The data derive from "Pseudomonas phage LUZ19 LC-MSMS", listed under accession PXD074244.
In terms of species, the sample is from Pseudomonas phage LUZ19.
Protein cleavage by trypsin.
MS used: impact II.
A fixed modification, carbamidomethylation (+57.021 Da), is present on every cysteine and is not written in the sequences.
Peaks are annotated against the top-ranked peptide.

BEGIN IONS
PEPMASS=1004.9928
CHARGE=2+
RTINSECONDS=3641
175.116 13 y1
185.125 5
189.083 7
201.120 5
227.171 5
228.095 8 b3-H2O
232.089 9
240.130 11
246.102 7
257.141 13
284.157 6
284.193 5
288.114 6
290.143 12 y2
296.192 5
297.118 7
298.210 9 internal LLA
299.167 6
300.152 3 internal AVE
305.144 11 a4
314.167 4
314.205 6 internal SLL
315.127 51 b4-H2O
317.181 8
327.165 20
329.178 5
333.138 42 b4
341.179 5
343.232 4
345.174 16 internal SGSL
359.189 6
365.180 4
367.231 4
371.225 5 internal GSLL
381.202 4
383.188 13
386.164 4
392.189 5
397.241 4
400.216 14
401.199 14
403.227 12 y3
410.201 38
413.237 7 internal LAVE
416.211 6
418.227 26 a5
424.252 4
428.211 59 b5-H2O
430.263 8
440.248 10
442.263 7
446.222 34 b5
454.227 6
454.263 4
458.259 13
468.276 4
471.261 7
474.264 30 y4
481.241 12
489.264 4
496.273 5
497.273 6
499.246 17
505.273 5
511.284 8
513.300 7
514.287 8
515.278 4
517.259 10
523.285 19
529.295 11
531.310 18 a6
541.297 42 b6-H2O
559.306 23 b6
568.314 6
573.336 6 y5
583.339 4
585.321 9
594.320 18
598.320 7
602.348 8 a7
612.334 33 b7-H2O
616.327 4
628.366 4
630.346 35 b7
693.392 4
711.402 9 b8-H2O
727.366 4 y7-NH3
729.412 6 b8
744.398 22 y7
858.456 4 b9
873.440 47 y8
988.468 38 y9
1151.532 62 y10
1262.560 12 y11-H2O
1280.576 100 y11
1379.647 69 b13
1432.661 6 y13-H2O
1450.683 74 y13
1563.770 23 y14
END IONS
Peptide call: TSGSLLAVEYDENGVALDR (confident, 99%)
Mods: none; Monoisotopic mass: 2007.9749 Da; Precursor error: -1.9 ppm; Matched intensity: 67%; Bonds covered: 15 of 18; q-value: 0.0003